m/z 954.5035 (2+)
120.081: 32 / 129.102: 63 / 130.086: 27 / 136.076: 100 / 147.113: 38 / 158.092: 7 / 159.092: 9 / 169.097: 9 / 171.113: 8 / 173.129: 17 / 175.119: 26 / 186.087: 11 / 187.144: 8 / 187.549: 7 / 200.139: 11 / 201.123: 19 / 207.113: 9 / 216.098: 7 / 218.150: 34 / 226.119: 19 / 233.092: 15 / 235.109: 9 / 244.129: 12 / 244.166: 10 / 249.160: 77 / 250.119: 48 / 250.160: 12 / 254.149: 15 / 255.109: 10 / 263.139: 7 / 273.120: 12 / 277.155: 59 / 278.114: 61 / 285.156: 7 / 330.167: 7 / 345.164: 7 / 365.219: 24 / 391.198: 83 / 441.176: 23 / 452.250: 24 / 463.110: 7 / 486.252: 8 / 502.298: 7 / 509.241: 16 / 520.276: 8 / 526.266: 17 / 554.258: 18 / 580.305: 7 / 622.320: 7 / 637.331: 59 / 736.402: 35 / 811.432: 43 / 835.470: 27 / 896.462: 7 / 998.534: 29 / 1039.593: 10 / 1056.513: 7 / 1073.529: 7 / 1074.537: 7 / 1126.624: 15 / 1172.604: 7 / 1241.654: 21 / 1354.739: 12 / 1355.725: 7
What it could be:
* IYNYLDKYVVGQSFAK [0.99]
Mods: none; Molecular formula: C91H134N20O25; Mass error: +5.0 ppm; Intensity explained: 79%; Bond coverage: 14 of 15; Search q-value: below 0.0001; From protein: ATP-dependent clpX-like chaperone, mitochondrial (CLPX, O76031); Location: 172-187; Measured neutral mass: 1906.992 Da
Assigned peaks: immonium F at 120.081; y1-H2O at 129.102; y1-NH3 at 130.086; immonium Y at 136.076; y1 at 147.113; internal-GQ-CO at 158.092; internal-GQ at 186.087; y2-H2O at 200.139; y2-NH3 at 201.123; internal-SF-CO at 207.113; internal-QS at 216.098; y2 at 218.150; internal-SF at 235.109; internal-DK at 244.129; a2 at 249.160; internal-YN-CO at 250.119; internal-GQS-H2O at 255.109; internal-YV at 263.139; internal-GQS at 273.120; b2 at 277.155; internal-YN at 278.114; internal-VGQ at 285.156; y3 at 365.219; b3 at 391.198; internal-YNY at 441.176; y4 at 452.250; internal-YLDK at 520.276; a4 at 526.266; b4 at 554.258; y5 at 580.305; y6 at 637.331; y7 at 736.402; y8 at 835.470; y9 at 998.534; b8-NH3 at 1056.513; b8 at 1073.529; b8 iso1 at 1074.537; y10 at 1126.624; b9 at 1172.604; y11 at 1241.654; y12 at 1354.739

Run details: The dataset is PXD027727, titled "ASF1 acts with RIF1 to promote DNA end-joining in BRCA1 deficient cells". Sampled organism(s): Homo sapiens. For digestion, trypsin was used. Recorded with HCD fragmentation (instrument: Q Exactive HF).